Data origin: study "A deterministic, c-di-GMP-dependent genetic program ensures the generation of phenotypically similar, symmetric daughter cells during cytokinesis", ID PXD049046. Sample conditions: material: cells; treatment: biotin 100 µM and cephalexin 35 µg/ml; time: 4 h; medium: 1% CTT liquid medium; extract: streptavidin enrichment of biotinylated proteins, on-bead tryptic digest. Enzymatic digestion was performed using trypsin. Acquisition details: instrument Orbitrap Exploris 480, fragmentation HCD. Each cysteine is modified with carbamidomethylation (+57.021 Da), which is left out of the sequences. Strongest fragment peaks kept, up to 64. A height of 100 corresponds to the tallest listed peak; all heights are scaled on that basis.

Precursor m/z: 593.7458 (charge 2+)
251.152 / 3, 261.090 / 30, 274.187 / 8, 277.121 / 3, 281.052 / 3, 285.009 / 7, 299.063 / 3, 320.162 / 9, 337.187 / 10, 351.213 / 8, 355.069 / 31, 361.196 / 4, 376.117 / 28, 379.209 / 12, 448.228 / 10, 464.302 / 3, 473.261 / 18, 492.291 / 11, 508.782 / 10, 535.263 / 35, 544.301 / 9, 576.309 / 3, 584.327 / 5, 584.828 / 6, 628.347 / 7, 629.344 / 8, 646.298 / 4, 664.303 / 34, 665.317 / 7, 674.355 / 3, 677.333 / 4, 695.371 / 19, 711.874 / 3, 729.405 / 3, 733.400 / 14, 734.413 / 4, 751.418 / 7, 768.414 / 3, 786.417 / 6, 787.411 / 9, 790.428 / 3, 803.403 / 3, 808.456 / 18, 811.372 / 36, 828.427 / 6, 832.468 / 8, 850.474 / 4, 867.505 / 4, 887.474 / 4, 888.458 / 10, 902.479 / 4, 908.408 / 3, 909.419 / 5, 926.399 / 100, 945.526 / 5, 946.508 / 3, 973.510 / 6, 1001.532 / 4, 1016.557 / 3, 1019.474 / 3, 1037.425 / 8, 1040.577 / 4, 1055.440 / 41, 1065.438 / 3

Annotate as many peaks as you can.
361.196,y2 +WR
448.228,y3 +S
535.263,y4 +S
664.303,y5 +E
811.372,y6 +F
926.399,y7 +D
1055.440,y8 +E
261.090,b2 +ME
376.117,b3 +D
646.298,y5-H2O
1037.425,y8-H2O

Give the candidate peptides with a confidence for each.
MEDFESSWR 99%

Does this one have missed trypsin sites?
None were missed.

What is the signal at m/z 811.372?
m/z 811.372: y6, the last 6 residues (FESSWR), charge 1+.

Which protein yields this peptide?
Acetyl-CoA carboxylase biotin carboxylase subunit (accC, A0A7Y4IMD7), residues 176 to 184 (other genes whose proteins hold it: 1).